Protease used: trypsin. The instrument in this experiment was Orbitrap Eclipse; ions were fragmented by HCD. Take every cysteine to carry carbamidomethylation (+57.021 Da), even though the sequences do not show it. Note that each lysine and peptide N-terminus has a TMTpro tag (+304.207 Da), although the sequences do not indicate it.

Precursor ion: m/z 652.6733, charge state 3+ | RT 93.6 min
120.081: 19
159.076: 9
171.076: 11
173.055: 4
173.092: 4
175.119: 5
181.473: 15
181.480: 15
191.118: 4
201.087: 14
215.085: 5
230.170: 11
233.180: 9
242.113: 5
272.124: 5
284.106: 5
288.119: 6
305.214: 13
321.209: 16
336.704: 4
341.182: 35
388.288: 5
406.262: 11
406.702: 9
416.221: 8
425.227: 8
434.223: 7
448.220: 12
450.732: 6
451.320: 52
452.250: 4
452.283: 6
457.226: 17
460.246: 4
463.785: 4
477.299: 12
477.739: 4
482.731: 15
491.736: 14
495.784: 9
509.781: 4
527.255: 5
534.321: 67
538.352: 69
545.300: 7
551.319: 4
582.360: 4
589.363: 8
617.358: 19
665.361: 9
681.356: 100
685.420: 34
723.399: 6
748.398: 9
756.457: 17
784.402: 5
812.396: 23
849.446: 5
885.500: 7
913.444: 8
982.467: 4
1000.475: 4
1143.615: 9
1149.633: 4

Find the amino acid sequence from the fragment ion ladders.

With m/z 652.6733 and charge 3+, the precursor has a neutral mass of 1954.998 Da.

From a start of water plus a proton (19.018), the y ions read from the C-terminal end:
y1 451.320: +432.302 = K(+304.21)
y2 538.352: +87.032 = S
y3 685.420: +147.068 = F
y4 756.457: +71.037 = A
y5 885.500: +129.043 = E
Subtract the last y ion from the whole peptide (MH+): 1070.51 = residues not identified by this step

b series, read from the N-terminus, beginning at a proton (1.007):
b1 406.262: +405.255 = T with the terminal +304.21
b2 477.299: +71.037 = A
b3 534.321: +57.022 = G
b4 681.356: +147.035 = M(+15.99)
b5 812.396: +131.040 = M
b6 913.444: +101.048 = T
b7 1000.475: +87.031 = S

Between the cleavages of b 1000.475 and y 885.500, by the precursor mass: 71.04 = A

Spectrum assigned to TAGM(ox)MTSAEAFSK (calc. 1954.999 Da).

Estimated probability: 0.95
Lower-ranked matches: TAGMM(ox)TSAEAFSK, 0.05
What each peak is, taking the likeliest candidate:
F immonium	120.081
internal SA	159.076
internal AE-CO	173.092
internal AE	201.087
internal AEA	272.124
internal SAE	288.119
whole tag	305.214
b1	406.262
y1	451.320
b2	477.299
b3	534.321
y2	538.352
b4-CH4SO	617.358
b4	681.356
y3	685.420
b5-CH4SO	748.398
y4	756.457
a5	784.402
b5	812.396
b6-CH4SO	849.446
y5	885.500
b6	913.444
b7-H2O	982.467
b7	1000.475